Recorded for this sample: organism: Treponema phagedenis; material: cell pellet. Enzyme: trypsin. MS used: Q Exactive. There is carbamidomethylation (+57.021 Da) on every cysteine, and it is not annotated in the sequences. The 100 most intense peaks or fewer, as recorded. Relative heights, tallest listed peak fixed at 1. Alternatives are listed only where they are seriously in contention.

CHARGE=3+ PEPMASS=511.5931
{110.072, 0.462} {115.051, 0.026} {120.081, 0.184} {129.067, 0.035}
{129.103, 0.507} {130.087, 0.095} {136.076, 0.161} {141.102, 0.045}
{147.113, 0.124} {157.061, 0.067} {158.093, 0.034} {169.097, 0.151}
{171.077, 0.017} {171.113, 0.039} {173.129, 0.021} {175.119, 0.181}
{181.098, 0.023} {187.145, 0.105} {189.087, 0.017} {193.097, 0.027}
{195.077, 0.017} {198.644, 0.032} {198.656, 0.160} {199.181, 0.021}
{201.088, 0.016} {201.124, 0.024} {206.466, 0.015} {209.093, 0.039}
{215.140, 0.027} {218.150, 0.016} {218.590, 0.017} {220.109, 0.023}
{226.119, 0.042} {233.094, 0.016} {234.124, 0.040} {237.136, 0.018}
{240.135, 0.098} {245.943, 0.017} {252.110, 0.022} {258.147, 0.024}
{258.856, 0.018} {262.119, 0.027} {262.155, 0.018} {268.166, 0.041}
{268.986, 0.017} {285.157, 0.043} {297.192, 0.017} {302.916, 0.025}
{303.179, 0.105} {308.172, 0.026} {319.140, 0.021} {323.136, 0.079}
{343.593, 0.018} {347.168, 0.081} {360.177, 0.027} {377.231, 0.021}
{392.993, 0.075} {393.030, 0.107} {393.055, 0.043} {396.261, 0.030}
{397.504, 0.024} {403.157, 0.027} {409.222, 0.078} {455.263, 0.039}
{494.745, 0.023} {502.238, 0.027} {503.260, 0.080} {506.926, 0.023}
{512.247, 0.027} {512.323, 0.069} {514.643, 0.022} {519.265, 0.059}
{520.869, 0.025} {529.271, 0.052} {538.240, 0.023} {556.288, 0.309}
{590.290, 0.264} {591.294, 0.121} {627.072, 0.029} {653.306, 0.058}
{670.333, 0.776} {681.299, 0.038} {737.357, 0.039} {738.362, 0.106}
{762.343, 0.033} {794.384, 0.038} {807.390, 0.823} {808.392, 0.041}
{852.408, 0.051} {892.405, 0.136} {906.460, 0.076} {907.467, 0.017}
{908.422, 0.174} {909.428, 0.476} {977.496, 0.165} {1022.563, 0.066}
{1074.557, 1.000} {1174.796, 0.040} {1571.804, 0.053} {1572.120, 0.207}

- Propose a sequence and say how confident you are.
  * NSEKPAVHNFSFR (99%)

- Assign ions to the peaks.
  1074.557 -> y9, 807.390 -> y6, 670.333 -> y5, 110.072 -> H immonium, 556.288 -> y4, 120.081 -> F immonium, 175.119 -> y1, 169.097 -> internal-PA, 240.135 -> internal-EK-H2O, 409.222 -> y3, 906.460 -> y7, 653.306 -> y5-NH3, 529.271 -> y9-NH3++, 141.102 -> internal-PA-CO, 268.166 -> internal-PAV, 808.392 -> y6 isotope, 234.124 -> internal-NF-CO, 158.093 -> y1-NH3, 396.261 -> internal-KPAV, 262.119 -> internal-NF, 308.172 -> internal-AVH, 258.147 -> internal-EK, 252.110 -> internal-HN, 237.136 -> internal-VH, 297.192 -> internal-KPA, 907.467 -> y7 isotope
Probably co-isolated: IGNFSAEQR, charge 2, m/z 511.26; its peaks: 171.113 -> b2, 285.157 -> b3, 303.179 -> y2, 503.260 -> y4, 590.290 -> y5, 737.357 -> y6, 908.422 -> y8